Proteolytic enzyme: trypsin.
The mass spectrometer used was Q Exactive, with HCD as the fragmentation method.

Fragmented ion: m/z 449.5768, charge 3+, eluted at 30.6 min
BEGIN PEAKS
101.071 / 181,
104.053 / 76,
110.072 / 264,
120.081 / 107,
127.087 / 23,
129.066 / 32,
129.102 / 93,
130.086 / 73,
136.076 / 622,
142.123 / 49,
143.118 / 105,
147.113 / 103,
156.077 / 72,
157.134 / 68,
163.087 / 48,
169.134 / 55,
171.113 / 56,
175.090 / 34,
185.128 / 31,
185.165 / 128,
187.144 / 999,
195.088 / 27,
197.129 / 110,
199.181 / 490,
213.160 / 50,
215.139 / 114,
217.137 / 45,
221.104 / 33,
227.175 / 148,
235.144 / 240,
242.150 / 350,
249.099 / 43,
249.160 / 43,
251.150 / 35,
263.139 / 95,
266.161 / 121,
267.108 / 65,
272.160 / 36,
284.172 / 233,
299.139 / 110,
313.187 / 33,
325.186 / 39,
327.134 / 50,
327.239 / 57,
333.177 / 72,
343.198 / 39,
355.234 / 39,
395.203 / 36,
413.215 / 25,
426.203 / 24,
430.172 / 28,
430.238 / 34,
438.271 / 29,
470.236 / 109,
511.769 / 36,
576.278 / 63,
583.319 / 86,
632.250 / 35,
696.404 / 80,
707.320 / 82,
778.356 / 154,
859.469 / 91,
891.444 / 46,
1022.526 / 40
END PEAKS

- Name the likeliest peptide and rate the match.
  TLGALIAMYEHK, almost certain, 99%

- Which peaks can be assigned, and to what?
  101.071 -> int. GA-CO, 104.053 -> imm(M), 110.072 -> imm(H), 129.066 -> int. GA, 129.102 -> y1-H2O+, 130.086 -> y1-NH3+, 136.076 -> imm(Y), 143.118 -> int. LG-CO, 147.113 -> y1+, 157.134 -> int. AL-CO, 171.113 -> int. LG, 185.128 -> int. AL, 187.144 -> a2+, 197.129 -> b2-H2O+, 199.181 -> int. LI-CO, 215.139 -> b2+, 227.175 -> int. LI, 242.150 -> int. LGA, 249.099 -> int. EH-H2O, 266.161 -> y2-H2O+, 267.108 -> int. EH, 272.160 -> b3+, 284.172 -> y2+, 325.186 -> b4-H2O+, 343.198 -> b4+, 355.234 -> int. LGAL, 395.203 -> y3-H2O+, 413.215 -> y3+, 430.172 -> int. YEH, 438.271 -> b5-H2O+, 576.278 -> y4+, 707.320 -> y5+, 778.356 -> y6+, 891.444 -> y7+

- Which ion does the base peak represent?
  The signal at m/z 187.144 is annotated a2+: the first 2 residues (TL), charge 1+, minus CO.

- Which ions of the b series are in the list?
  b2, b3 and b4.

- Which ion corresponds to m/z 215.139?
  What appears at m/z 215.139 is b2+, namely the first 2 residues (TL), charge 1+.